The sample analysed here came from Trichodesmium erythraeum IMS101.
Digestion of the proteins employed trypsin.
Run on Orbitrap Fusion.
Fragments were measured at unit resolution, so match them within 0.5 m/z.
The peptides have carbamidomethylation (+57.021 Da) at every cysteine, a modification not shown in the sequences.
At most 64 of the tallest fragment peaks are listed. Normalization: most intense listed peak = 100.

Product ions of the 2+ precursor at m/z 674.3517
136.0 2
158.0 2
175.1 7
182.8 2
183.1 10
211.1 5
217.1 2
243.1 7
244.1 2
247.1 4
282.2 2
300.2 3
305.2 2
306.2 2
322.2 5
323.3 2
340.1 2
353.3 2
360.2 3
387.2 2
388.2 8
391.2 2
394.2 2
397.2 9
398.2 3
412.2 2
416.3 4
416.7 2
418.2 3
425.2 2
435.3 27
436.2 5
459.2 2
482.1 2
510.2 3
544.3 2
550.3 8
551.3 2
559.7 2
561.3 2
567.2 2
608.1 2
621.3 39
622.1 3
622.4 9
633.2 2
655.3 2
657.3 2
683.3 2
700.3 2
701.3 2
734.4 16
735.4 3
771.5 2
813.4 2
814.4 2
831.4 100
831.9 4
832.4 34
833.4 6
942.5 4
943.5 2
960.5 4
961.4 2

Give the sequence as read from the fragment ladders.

The precursor ion at m/z 674.3517 carries charge 2+, so its neutral mass is 1346.689 Da.

Take water plus a proton (19.018) as the start and read the y series from the C-terminus:
y1 175.1: +156.1 = R
y2 322.2: +147.1 = F
y3 435.3: +113.1 = L/I
y4 550.3: +115.0 = D
y5 621.3: +71.0 = A
y6 734.4: +113.1 = L/I
y7 831.4: +97.0 = P
y8 960.5: +129.1 = E
Interval from the last y ion to the full peptide (MH+): 387.2 = residues not identified by this step

These steps get as far as {387.2}EPLADLFR, leaving the gaps open. I and L are not distinguished.

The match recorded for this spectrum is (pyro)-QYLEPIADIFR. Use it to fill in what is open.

(pyro)-QYL weighs 387.179, for the gap of 387.2.
Total: 1346.687 Da calculated, 1346.689 Da from the precursor.

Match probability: 99%
Annotated peaks: y1 at 175.1 | a2 at 247.1 | y2 at 322.2 | a3 at 360.2 | b3 at 388.2 | y7^2 at 416.3 | y3-NH3 at 418.2 | y3 at 435.3 | y3 13C at 436.2 | y4 at 550.3 | y4 13C at 551.3 | y5 at 621.3 | y6 at 734.4 | y6 13C at 735.4 | y7-H2O at 813.4 | y7-NH3 at 814.4 | y7 at 831.4 | y8-H2O at 942.5 | y8 at 960.5 | y8 13C at 961.4